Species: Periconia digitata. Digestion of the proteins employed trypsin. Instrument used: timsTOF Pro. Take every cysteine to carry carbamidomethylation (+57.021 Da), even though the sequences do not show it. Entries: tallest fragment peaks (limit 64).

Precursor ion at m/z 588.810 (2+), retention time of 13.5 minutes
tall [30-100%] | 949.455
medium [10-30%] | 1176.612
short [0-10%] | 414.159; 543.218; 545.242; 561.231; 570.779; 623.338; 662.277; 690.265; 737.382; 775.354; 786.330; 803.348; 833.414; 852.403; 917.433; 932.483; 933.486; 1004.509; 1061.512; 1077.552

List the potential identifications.
- VKPDNSFELK - 99%

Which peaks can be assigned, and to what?
949.46: y8
1077.55: y9
737.38: y6
852.40: y7
690.27: internal PDNSFE
917.43: b8
623.34: y5
414.16: internal PDNS
561.23: internal PDNSF

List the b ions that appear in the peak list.
b8.

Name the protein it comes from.
Calnexin (PDIGIT_LOCUS5204, A0A9W4U9Y6), residues 218 to 227.

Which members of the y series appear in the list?
y5, y6, y7, y8 and y9.